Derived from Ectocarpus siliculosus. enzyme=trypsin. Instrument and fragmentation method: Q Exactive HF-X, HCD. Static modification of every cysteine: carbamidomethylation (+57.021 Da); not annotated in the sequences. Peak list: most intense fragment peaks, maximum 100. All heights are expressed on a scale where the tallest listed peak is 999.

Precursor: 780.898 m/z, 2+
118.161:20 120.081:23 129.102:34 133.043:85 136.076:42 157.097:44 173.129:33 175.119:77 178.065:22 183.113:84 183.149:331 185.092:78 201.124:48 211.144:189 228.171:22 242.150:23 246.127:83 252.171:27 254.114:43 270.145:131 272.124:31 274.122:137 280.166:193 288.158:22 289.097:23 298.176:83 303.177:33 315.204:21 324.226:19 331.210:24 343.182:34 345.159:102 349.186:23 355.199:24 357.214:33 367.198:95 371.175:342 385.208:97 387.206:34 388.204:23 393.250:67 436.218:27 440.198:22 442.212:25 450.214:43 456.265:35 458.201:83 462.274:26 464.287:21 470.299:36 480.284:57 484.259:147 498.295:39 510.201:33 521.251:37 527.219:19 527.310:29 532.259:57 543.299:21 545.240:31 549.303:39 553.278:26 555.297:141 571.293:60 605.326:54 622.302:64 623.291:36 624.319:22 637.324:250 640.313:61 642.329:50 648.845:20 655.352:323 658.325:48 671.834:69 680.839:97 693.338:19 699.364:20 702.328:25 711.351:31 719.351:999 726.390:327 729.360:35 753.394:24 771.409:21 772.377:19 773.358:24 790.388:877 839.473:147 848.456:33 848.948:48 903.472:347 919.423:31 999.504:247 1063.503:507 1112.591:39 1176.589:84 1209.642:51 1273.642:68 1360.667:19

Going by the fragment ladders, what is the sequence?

The precursor at m/z 780.898 with charge 2+ has a neutral mass of 1559.781 Da.

In the y series, reading runs from the C-terminus and begins at water plus a proton (19.018):
y1 175.119: +156.101 = R
y2 303.177: +128.058 = Q
y3 450.214: +147.037 = M(+15.99)
y4 521.251: +71.037 = A
y5 622.302: +101.051 = T
y6 719.351: +97.049 = P
y7 790.388: +71.037 = A
y8 903.472: +113.084 = L/I
y9 1063.503: +160.031 = C(+57.02)
y10 1176.589: +113.086 = L/I
y11 1273.642: +97.053 = P
y12 1360.667: +87.025 = S
What remains between the final y ion and the whole peptide (MH+)? 200.12 = possibly L/I + S, or T + V (order not shown)

From the N-terminus, the b series, with one proton (1.007) as its origin:
b2 201.124: +200.117 = possibly L/I + S, or T + V (order not shown)
b3 288.158: +87.034 = S
b4 385.208: +97.050 = P
b5 498.295: +113.087 = L/I
b6 658.325: +160.030 = C(+57.02)
b7 771.409: +113.084 = L/I

Result: [gap 200.117]SPLCLAPTAM(ox)QR, incomplete where a mass is shown. Read L as L or I.

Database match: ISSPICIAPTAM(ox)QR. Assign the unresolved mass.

IS weighs 200.116, for the gap of 200.117.
Calculated mass 1559.780 Da; observed 1559.781 Da.

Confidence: high, 99%
Peak identities:
133.043	C(cam) immonium
157.097	int. SP-CO
173.129	a2
175.119	y1
183.113	b2-H2O
183.149	int. PI-CO
185.092	int. SP
201.124	b2
211.144	int. PI
246.127	int. IC-CO
254.114	int. SSP-H2O
270.145	b3-H2O
272.124	int. SSP
274.122	int. IC
280.166	int. SPI-H2O
288.158	b3
298.176	int. SPI
303.177	y2
345.159	int. CIA
357.214	a4
367.198	b4-H2O
371.175	int. PIC
385.208	b4
387.206	int. ICI
442.212	int. CIAP
450.214	y3
470.299	a5
480.284	b5-H2O
484.259	int. PICI
498.295	b5
521.251	y4
532.259	y9^2+
545.240	int. PTAM(ox)Q
555.297	int. PICIA
605.326	y11-CH4SO^2+
622.302	y5
637.324	y11^2+
640.313	b6-H2O
648.845	y12-CH4SO^2+
655.352	y6-CH4SO
658.325	b6
671.834	y12-H2O^2+
680.839	y12^2+
702.328	y6-NH3
719.351	y6
726.390	y7-CH4SO
753.394	b7-H2O
771.409	b7
773.358	y7-NH3
790.388	y7
839.473	y8-CH4SO
903.472	y8
999.504	y9-CH4SO
1063.503	y9
1112.591	y10-CH4SO
1176.589	y10
1209.642	y11-CH4SO
1273.642	y11
1360.667	y12